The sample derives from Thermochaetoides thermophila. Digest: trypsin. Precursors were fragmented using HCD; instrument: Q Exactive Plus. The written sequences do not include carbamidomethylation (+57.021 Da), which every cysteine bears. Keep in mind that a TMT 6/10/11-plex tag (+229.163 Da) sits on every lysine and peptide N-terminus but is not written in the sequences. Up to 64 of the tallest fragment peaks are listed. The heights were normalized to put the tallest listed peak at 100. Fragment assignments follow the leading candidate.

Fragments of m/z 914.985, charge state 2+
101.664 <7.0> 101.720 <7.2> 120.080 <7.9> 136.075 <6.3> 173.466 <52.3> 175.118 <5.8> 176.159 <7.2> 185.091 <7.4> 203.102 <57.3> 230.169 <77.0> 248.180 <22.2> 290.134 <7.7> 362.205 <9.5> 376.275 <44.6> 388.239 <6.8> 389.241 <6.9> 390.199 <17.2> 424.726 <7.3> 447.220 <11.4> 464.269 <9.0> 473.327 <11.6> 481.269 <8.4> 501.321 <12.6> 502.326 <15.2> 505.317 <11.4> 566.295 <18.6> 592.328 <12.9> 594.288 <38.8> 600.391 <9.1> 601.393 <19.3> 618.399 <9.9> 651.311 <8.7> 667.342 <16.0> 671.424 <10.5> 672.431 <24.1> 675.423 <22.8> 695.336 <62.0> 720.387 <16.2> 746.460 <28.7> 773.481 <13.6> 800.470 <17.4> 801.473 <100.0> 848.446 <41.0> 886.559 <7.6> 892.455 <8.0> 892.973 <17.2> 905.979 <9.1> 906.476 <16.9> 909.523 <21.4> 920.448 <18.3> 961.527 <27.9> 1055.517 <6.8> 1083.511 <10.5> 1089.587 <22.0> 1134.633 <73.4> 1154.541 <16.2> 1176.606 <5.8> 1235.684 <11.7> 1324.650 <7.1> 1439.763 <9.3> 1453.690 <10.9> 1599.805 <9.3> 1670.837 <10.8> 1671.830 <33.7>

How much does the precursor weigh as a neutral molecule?
1827.955 Da, found by subtracting 1.00728 from the m/z and multiplying the difference by 2.

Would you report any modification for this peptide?
The answer is no.

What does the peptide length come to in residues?
The peptide has 12 residues.

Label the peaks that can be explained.
376.275 → y1 +K
505.317 → y2 +E
618.399 → y3 +L
675.423 → y4 +G
746.460 → y5 +A
909.523 → y6 +Y
1134.633 → y8 +PQ
1235.684 → y9 +T
1439.763 → y11 +GF
720.387 → y11++
390.199 → b1 +C
447.220 → b2 +G
594.288 → b3 +F
695.336 → b4 +T
920.448 → b6 +PQ
1083.511 → b7 +Y
1154.541 → b8 +A
1324.650 → b10 +GL
1453.690 → b11 +E
600.391 → y3-H2O
362.205 → a1
566.295 → a3
667.342 → a4
892.455 → a6
1055.517 → a7
905.979 → parent-H2O++
906.476 → parent-NH3++
120.080 → immonium F
136.075 → immonium Y
230.169 → intact tag

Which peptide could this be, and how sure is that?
{"CGFTPQYAGLEK": "confident, 99%"}

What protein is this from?
Glutathione peroxidase (CTHT_0029180, G0S830, Chaetomium thermophilum), residues 36 to 47.

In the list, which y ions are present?
y1, y2, y3, y4, y5, y6, y8, y9 and y11.

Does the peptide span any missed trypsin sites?
None were missed.

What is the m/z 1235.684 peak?
For m/z 1235.684, the assignment is y9: the last 9 residues (TPQYAGLEK), charge 1+.